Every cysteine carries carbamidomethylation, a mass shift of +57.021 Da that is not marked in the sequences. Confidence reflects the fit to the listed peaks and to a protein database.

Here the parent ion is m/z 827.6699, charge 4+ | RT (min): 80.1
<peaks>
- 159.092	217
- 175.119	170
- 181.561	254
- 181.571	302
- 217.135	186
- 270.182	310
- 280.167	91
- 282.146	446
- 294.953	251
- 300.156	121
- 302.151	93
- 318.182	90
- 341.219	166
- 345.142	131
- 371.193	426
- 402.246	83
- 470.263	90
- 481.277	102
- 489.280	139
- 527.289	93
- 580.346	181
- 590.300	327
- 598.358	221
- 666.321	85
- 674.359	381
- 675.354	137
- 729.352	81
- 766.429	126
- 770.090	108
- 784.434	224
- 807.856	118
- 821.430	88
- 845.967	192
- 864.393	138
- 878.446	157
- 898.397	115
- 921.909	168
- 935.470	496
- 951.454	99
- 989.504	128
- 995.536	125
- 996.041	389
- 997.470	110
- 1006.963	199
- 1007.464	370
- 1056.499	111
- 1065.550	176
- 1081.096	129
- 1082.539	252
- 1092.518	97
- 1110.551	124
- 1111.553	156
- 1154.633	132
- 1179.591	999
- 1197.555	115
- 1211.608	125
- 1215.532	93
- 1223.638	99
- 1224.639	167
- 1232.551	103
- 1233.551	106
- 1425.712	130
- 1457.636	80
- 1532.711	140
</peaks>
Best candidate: VK[Acetyl]AGTVWINTYNNFHQNVPFGGFGQSGIGR [high, 85%] or [Acetyl]-VKAGTVWINTYNNFHQNVPFGGFGQSGIGR [very low, 5%]
The doubt is over which residue is modified.
Error: +5.5 ppm
Intensity explained: 42%
Bond coverage: 13 of 29
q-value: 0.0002
Protein match: Aldehyde dehydrogenase 5, mitochondrial (ALD5, P40047)
Taxon: Saccharomyces cerevisiae
Neutral mass: 3306.650 Da
Stretches of unproven order: V1-K2, G4-V6, I8-V18, G24-Q25, G27-G29
Ion assignments, taking the likeliest candidate:
m/z 175.119: y_1+
m/z 402.246: y_4+
m/z 489.280: y_5+
m/z 674.359: y_7+
m/z 821.430: y_8+
m/z 878.446: y_9+
m/z 935.470: y_10+
m/z 1082.539: y_11+
m/z 1179.591: y_12+
m/z 590.300: y_12++
m/z 270.182: b_2+
m/z 341.219: b_3+
m/z 598.358: b_6+
m/z 784.434: b_7+
m/z 951.454: y_18-NH3++
m/z 1197.555: y_22-NH3++
m/z 481.277: b_5-H2O+
m/z 580.346: b_6-H2O+
m/z 766.429: b_7-H2O+
m/z 302.151: internal-PFG
m/z 159.092: imm(W)

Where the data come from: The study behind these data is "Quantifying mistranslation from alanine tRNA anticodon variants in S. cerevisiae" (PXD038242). The sample was obtained from Saccharomyces cerevisiae. Experimental condition: material: cells; medium: medium lacking leucine and uracil. The protease used was trypsin. The peptide ions were fragmented by HCD; the mass spectrometer was Orbitrap Eclipse.